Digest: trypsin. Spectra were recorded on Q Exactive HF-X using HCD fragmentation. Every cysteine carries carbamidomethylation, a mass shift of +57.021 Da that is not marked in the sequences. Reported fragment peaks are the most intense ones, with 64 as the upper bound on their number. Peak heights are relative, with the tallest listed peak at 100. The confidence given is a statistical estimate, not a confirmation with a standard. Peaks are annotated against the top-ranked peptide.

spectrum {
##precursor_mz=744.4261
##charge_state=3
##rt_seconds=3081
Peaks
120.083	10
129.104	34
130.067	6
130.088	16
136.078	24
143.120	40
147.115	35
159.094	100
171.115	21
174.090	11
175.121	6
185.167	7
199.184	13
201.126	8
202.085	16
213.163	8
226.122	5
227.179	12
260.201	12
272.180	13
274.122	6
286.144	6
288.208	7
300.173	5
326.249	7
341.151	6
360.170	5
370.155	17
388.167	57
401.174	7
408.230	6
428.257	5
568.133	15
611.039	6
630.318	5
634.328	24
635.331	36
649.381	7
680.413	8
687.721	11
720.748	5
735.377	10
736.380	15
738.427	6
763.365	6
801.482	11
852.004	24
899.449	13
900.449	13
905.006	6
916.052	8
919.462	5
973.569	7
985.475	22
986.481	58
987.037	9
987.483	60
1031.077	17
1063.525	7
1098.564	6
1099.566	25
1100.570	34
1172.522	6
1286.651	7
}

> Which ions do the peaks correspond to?
147.115 (y1) | 260.201 (y2) | 680.413 (y11 2+) | 801.482 (y13 2+) | 852.004 (y14 2+) | 916.052 (y15 2+) | 973.569 (y16 2+) | 649.381 (y16 3+) | 1031.077 (y17 2+) | 687.721 (y17 3+) | 720.748 (y18 3+) | 171.115 (b2) | 286.144 (b3) | 401.174 (b4) | 630.318 (b6) | 905.006 (b16 2+) | 129.104 (y1-H2O) | 130.088 (y1-NH3) | 143.120 (a2) | 738.427 (parent-H2O 3+) | 136.078 (imm Y)

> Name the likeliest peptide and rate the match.
AVDDKTLEVQLERPITYIK (99%)
Probably co-isolated: NSWISYTPENFK, 2+, precursor 743.37. Ions: 202.085 (b2) | 388.167 (b3) | 408.230 (y3) | 634.328 (y5) | 735.377 (y6) | 985.475 (y8) | 1098.564 (y9)